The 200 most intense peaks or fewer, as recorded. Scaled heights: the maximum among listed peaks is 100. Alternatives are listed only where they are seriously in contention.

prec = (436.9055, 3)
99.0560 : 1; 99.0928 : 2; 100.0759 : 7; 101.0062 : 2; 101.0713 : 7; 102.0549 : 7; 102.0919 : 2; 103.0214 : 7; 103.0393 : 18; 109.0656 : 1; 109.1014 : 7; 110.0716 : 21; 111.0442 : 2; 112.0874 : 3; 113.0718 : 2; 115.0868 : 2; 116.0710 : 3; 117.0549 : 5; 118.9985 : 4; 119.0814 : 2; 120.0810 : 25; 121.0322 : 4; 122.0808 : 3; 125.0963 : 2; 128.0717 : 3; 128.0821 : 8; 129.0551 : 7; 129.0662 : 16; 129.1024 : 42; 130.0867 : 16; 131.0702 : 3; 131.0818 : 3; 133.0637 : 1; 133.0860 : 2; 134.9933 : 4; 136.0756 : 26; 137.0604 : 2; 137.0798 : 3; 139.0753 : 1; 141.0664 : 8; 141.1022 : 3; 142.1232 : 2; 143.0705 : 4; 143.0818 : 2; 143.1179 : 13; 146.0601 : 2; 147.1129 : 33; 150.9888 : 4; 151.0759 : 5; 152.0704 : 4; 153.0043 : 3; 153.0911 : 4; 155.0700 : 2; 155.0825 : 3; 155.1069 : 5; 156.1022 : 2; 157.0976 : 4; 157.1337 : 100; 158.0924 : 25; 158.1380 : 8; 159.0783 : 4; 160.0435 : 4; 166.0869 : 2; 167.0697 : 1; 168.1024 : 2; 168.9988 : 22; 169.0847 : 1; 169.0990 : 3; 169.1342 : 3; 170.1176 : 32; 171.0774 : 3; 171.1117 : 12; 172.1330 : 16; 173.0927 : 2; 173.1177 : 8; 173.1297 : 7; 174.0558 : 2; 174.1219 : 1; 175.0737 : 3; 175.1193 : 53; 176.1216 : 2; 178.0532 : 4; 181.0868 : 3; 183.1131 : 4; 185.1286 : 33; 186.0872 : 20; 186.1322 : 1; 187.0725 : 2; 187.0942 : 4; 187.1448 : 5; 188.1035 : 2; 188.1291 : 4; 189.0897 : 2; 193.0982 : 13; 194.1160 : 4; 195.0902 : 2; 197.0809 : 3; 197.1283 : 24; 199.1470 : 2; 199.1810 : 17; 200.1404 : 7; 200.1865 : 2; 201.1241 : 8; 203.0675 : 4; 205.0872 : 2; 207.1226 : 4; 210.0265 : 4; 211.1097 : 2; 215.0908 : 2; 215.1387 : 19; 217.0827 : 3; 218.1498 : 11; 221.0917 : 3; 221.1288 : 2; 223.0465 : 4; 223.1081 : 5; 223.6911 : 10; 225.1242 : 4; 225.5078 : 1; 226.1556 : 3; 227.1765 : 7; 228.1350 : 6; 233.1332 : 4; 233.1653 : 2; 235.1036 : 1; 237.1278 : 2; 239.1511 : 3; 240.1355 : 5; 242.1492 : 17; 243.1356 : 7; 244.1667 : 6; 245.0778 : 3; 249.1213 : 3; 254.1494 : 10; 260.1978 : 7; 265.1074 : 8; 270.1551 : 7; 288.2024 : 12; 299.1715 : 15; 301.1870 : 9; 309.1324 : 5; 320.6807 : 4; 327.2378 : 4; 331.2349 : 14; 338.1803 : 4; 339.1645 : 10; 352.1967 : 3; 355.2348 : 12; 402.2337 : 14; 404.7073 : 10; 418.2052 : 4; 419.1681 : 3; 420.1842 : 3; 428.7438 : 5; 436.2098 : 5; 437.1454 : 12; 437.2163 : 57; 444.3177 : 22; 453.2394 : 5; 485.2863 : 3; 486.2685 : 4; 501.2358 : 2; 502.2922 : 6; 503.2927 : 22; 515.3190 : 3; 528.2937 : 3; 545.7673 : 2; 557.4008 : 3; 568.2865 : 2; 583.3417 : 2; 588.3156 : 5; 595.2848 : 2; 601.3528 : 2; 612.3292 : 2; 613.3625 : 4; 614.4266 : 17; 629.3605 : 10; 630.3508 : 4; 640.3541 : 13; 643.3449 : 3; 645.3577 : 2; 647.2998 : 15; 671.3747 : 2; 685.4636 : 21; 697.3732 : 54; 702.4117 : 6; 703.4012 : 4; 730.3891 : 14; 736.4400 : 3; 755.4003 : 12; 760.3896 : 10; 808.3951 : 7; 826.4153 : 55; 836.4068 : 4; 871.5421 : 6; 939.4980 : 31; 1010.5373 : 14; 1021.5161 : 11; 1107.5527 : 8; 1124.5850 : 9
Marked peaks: 175.12: y1+ +R; 288.20: y2+ +L; 503.29: y4+ +SQ; 640.35: y5+ +H; 320.68: y5++; 697.37: y6+ +G; 826.42: y7+ +E; 939.50: y8+ +L; 1010.54: y9+ +A; 1124.59: y10+ +N; 185.13: b2+ +AL; 299.17: b3+ +N; 612.33: b6+ +ALE; 1021.52: b10+; 158.09: y1-NH3+; 485.29: y4-H2O+; 486.27: y4-NH3+; 808.40: y7-H2O+; 404.71: y7-H2O++; 1107.55: y10-NH3+; 352.20: b4-H2O+; 157.13: a2+; 437.22: int. LEGH; 101.07: imm(Q); 102.05: imm(E); 110.07: imm(H); 112.09: imm(R-NH3); 158.14: a2+ M+1; 176.12: y1+ M+1; 186.13: b2+ M+1
Plausible peptides: {"ALNALEGHSQLR": "secure"}
Share of listed intensity explained: 36%
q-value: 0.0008
From protein: Endoplasmic reticulum transmembrane helix translocase (SPF1, P39986)
Species: Saccharomyces cerevisiae
Peptide ends: one end was not made by the enzyme
Order not shown by the fragments: A1-L2, S9-Q10

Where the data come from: Species listed for the study: Chlamydomonas reinhardtii and Saccharomyces cerevisiae. The sample: material: cell lysate; medium: full medium with 2% glucose; extract: GFP-Trap co-immunoprecipitation, on-bead tryptic digest. Digestion: trypsin. These spectra were measured on Q Exactive HF. Processing: isotope clusters collapsed and converted to charge 1; other peaks left as measured.